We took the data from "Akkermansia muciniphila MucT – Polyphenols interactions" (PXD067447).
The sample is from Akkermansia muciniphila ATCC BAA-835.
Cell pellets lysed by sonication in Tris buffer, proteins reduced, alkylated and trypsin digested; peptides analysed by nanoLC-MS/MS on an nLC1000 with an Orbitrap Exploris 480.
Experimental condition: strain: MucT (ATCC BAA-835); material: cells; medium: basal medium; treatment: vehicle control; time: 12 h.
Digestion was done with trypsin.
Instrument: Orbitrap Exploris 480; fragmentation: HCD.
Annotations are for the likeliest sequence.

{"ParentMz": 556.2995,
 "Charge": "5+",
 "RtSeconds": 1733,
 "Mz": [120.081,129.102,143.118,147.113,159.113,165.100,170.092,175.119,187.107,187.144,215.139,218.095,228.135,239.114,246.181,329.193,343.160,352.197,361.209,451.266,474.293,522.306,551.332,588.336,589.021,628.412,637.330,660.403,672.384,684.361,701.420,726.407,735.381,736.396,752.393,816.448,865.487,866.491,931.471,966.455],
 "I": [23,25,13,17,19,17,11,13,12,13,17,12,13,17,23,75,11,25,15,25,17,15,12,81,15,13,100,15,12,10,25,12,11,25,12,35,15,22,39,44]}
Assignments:
120.081 → imm F
159.113 → a2
165.100 → y3^2
175.119 → y1
187.107 → b2
228.135 → b5-H2O^2
329.193 → y3
672.384 → y6
Top hit: SVTGKPIKFSGEGEKLDQFGPFVPGR, 60%
Observed mass: 2776.461 Da
Another precursor seems to contribute: THLVADVDDINIDVK [z=3] - y1 147.113, b2 239.114, y2 246.181, b3 352.197, y3 361.209, b4 451.266, y4 474.293, b5 522.306, y5 588.336, b6 637.330, y6 701.420, b7 736.396, y7 816.448, y8 931.471, b9 966.455